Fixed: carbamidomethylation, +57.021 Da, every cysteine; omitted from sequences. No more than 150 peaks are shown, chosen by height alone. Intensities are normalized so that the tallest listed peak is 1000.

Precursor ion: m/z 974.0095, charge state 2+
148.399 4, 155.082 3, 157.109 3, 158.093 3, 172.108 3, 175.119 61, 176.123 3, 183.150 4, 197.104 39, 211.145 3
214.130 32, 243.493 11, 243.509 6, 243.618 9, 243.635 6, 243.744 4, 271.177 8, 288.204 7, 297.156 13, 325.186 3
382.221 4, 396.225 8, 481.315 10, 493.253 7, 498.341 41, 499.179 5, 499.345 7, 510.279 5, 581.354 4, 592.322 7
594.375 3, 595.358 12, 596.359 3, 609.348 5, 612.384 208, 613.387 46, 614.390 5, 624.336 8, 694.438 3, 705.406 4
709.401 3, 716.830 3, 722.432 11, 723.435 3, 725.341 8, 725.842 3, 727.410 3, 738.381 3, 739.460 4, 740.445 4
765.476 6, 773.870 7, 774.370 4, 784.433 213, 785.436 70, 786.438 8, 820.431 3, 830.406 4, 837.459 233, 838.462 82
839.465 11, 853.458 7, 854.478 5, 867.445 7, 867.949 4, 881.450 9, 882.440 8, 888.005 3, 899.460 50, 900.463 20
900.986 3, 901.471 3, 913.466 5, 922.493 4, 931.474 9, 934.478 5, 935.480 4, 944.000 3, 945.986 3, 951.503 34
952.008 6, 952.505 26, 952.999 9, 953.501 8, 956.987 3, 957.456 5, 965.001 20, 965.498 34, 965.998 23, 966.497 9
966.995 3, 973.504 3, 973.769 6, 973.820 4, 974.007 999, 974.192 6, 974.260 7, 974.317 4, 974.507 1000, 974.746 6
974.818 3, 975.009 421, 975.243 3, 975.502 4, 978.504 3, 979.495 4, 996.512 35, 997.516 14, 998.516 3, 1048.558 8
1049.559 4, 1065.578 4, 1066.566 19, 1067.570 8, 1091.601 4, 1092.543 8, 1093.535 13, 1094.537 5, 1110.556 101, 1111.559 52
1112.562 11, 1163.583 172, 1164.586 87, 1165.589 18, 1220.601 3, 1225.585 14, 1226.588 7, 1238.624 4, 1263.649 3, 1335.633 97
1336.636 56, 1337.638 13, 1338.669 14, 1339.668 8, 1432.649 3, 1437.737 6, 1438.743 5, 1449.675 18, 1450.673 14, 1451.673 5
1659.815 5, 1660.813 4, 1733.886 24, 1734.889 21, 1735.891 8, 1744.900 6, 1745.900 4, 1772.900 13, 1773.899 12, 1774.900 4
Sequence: GRPAQVLDNPDGDNPIIR (confidence 99%)
Chemical formula: C82H135N27O28 | Error: +3.8 ppm | Intensity explained: 68% | Backbone bonds with an ion: 15 of 17 | Stretches of unproven order: G1-R2, P3-A4
Peak labels:
y1-H2O: 157.109
y1-NH3: 158.093
y1: 175.119
y1 isotope: 176.123
internal-PI-CO: 183.150
b2-NH3: 197.104
internal-PI: 211.145
b2: 214.130
y2-NH3: 271.177
y2: 288.204
internal-PAQ: 297.156
internal-NPI: 325.186
b4: 382.221
internal-PAQV: 396.225
y4-NH3: 481.315
b5-NH3: 493.253
y4: 498.341
internal-PDGDN: 499.179
y4 isotope: 499.345
b5: 510.279
a6: 581.354
b6-NH3: 592.322
y5-NH3: 595.358
y5-NH3 isotope: 596.359
b6: 609.348
y5: 612.384
y5 isotope: 613.387
y5 2nd isotope: 614.390
internal-PAQVLD: 624.336
a7: 694.438
b7-NH3: 705.406
y6-H2O: 709.401
b14-NH3++: 716.830
b7: 722.432
b7 isotope: 723.435
b14++: 725.341
b14++ isotope: 725.842
y6: 727.410
b15++: 773.870
b15++ isotope: 774.370
y7: 784.433
y7 isotope: 785.436
y7 2nd isotope: 786.438
b8-NH3: 820.431
b16++: 830.406
b8: 837.459
b8 isotope: 838.462
b8 2nd isotope: 839.465
y16++: 867.445
y16++ isotope: 867.949
y8-H2O: 881.450
y8-NH3: 882.440
y8: 899.460
y8 isotope: 900.463
y8 2nd isotope: 901.471
b9-NH3: 934.478
b9-NH3 isotope: 935.480
b9: 951.503
b9 isotope: 952.505
b9 2nd isotope: 953.501
prec-H2O++: 965.001
prec-NH3++: 965.498
prec-NH3++ isotope: 965.998
prec-NH3++ 2nd isotope: 966.497
prec-NH3++ 3rd isotope: 966.995
prec++: 974.007
y9-H2O: 978.504
y9-NH3: 979.495
y9: 996.512
y9 isotope: 997.516
y9 2nd isotope: 998.516
b10: 1048.558
b10 isotope: 1049.559
y10-H2O: 1092.543
y10-NH3: 1093.535
y10-NH3 isotope: 1094.537
y10: 1110.556
y10 isotope: 1111.559
y10 2nd isotope: 1112.562
b11: 1163.583
b11 isotope: 1164.586
b11 2nd isotope: 1165.589
b12: 1220.601
y11: 1225.585
y11 isotope: 1226.588
b13: 1335.633
b13 isotope: 1336.636
b13 2nd isotope: 1337.638
y12: 1338.669
y12 isotope: 1339.668
b14-NH3: 1432.649
y13: 1437.737
y13 isotope: 1438.743
b14: 1449.675
b14 isotope: 1450.673
b14 2nd isotope: 1451.673
b16: 1659.815
b16 isotope: 1660.813
y16: 1733.886
y16 isotope: 1734.889
y16 2nd isotope: 1735.891
a17: 1744.900
a17 isotope: 1745.900
b17: 1772.900
b17 isotope: 1773.899
b17 2nd isotope: 1774.900

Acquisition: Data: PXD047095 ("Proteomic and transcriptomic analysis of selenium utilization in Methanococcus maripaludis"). The sample was taken from Methanococcus maripaludis. Protein cleavage by trypsin. Note that the data were acquired on Q Exactive with HCD fragmentation.